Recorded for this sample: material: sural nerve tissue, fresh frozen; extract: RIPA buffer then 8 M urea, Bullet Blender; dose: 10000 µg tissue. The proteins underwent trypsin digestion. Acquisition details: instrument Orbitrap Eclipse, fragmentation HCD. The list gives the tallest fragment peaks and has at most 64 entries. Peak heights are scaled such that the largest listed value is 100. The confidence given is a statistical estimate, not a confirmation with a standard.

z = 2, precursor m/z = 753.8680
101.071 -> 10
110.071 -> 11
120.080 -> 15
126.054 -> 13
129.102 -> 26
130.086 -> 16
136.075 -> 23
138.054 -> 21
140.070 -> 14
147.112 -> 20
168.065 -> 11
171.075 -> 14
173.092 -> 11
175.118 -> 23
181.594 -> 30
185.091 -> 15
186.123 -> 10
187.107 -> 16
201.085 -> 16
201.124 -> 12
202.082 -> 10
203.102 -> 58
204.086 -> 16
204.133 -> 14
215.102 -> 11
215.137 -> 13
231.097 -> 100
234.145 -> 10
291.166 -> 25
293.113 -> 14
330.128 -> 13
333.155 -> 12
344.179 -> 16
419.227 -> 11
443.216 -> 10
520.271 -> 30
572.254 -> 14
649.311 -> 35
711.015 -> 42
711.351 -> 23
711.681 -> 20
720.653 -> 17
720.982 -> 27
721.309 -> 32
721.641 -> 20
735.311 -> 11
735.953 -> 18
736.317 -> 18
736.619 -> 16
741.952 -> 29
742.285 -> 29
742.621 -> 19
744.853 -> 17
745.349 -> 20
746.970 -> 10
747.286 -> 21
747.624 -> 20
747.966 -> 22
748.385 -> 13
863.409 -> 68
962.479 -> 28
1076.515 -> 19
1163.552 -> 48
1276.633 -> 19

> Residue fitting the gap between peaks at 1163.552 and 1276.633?
That is a gap of 113.081, so it matches leucine or isoleucine (L/I) (residue mass 113.084).

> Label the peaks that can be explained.
b2 at 231.097; y8 at 863.409; a2 at 203.102; y11 at 1163.552; y6 at 649.311; y5 at 520.271; y9 at 962.479; y1-H2O at 129.102; y3 at 291.166; y1 at 147.112; p-NH3^2 at 745.349; y10 at 1076.515; y12 at 1276.633; p-H2O^2 at 744.853; b3 at 344.179; y1-NH3 at 130.086; y2-NH3 at 187.107; y2 at 204.133; y7 at 748.385; int. IS at 201.124; y4 at 419.227; int. VD at 215.102; imm Q at 101.071; int. VDVE at 443.216; int. SN at 202.082; y2-H2O at 186.123

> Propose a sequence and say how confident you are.
TEISNVDVETQSGK (0.99)